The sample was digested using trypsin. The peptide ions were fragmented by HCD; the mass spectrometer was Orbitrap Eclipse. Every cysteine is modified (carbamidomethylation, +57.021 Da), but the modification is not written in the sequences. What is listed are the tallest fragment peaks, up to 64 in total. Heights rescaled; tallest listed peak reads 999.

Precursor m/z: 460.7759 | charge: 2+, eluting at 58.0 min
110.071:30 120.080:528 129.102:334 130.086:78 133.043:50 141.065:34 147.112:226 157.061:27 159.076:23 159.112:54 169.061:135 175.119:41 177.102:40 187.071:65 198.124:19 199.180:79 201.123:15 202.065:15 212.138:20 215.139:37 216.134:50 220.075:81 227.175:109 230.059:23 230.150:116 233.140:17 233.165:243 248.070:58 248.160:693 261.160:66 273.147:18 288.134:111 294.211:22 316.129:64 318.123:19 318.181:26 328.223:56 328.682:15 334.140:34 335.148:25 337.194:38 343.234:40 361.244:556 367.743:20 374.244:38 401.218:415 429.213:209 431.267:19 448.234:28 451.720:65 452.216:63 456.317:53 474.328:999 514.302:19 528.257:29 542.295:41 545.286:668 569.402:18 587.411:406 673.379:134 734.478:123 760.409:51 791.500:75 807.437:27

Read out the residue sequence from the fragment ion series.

The precursor appears at m/z 460.7759 with charge 2+; its neutral mass is 919.537 Da.

y series read C-terminus first; origin at water plus a proton (19.018):
y1 147.112: +128.094 = K
y2 248.160: +101.048 = T
y3 361.244: +113.084 = L/I
y4 474.328: +113.084 = L/I
y5 587.411: +113.083 = L/I
y6 734.478: +147.067 = F
y7 791.500: +57.022 = G
Going from the last y ion to the whole peptide (MH+): 129.04 = E

Reading from the N-terminal end, the b series starts at a proton (1.007):
b(n) 187.071: +186.064 = tentatively W, or A + D, or E + G, order unknown
b(n) 334.140: +147.069 = F

Answer: the peptide is EGFILLTK, with calculated mass 919.538 Da. Telling L from I takes more than these masses.

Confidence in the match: very strong, 99%
Peaks accounted for: 120.080 = imm. F | 129.102 = y1-H2O+ | 130.086 = y1-NH3+ | 147.112 = y1+ | 159.076 = a2+ | 169.061 = b2-H2O+ | 187.071 = b2+ | 199.180 = internal-IL-CO | 215.139 = internal-LT | 227.175 = internal-IL | 230.150 = y2-H2O+ | 233.165 = internal-FI-CO | 248.160 = y2+ | 261.160 = internal-FI | 294.211 = y5++ | 316.129 = b3-H2O+ | 318.181 = internal-GFI | 328.223 = internal-LLT | 334.140 = b3+ | 343.234 = y3-H2O+ | 361.244 = y3+ | 367.743 = y6++ | 374.244 = internal-FIL | 429.213 = b4-H2O+ | 431.267 = internal-GFIL | 456.317 = y4-H2O+ | 474.328 = y4+ | 542.295 = b5-H2O+ | 569.402 = y5-H2O+ | 587.411 = y5+ | 734.478 = y6+ | 791.500 = y7+